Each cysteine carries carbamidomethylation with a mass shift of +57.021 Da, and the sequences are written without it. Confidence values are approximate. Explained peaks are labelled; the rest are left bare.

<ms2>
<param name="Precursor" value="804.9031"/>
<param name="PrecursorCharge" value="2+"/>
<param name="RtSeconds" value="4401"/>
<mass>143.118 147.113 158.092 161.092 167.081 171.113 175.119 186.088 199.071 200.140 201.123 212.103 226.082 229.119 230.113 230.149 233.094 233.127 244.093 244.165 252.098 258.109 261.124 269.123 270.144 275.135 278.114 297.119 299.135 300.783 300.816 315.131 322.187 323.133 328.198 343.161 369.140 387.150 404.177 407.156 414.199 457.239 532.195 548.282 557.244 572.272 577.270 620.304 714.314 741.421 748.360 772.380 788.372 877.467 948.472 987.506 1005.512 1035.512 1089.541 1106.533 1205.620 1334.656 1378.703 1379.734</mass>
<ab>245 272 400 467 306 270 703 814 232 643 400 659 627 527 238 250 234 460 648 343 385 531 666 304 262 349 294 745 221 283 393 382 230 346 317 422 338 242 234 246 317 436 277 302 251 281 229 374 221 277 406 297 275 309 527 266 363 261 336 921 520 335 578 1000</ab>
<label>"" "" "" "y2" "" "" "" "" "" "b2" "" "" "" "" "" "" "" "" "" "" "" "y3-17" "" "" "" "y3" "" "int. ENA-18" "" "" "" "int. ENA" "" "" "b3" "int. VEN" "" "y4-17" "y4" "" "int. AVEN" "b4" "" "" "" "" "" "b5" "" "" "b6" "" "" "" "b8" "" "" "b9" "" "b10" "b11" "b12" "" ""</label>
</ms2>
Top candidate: AKQEYQSLSAVENAA (prob. 90%)
Calculated monoisotopic mass: 1607.7791 Da
Mass error: +7.8 ppm
Neutral mass: 1607.792 Da
Residues whose order the peaks leave open: A1-K2, S7-L8

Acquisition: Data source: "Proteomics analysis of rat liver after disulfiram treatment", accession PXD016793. The sample under study is from Rattus norvegicus. Conditions of this sample: strain: Sprague-Dawley; material: liver; treatment: disulfiram; dose: 100 mg/kg body weight; medium: standard diet; time: 12 weeks. Digestion was done with trypsin. Spectra were recorded on Q Exactive using HCD fragmentation.